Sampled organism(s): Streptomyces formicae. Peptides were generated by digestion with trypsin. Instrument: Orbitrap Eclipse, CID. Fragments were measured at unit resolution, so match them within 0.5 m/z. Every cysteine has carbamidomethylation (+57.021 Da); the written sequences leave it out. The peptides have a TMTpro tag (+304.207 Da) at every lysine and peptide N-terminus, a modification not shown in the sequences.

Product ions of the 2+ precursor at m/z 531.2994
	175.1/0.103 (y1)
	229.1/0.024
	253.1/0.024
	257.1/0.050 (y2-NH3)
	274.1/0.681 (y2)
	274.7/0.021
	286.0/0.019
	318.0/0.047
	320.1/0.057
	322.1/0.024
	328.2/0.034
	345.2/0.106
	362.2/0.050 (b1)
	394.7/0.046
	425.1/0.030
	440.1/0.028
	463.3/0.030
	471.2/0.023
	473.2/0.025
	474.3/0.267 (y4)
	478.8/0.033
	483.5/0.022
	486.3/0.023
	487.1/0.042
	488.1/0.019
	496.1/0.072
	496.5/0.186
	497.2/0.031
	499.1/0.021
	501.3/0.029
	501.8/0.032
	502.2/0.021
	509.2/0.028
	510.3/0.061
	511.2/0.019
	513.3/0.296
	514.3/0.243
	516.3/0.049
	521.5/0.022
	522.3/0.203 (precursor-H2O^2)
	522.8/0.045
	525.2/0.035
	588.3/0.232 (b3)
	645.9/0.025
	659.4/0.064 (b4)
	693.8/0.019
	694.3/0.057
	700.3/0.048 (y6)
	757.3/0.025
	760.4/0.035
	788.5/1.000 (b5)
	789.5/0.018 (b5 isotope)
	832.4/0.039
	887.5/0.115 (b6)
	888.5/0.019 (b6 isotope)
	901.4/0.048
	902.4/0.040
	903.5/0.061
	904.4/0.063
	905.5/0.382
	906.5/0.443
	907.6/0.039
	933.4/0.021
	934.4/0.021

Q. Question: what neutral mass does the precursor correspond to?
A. 1060.584 Da, found by subtracting 1.00728 from the m/z and multiplying the difference by 2.

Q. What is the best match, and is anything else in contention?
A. GPEAEVR, fairly confident

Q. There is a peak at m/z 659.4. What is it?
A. The signal at m/z 659.4 is annotated b4: the first 4 residues (GPEA), charge 1+.

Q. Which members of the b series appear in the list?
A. b1, b3, b4, b5 and b6.

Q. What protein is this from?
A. Putative secreted alkaline phosphatase (KY5_2046, A0A291Q6J6), residues 59 to 65.

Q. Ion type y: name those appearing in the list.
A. y1, y2, y4 and y6.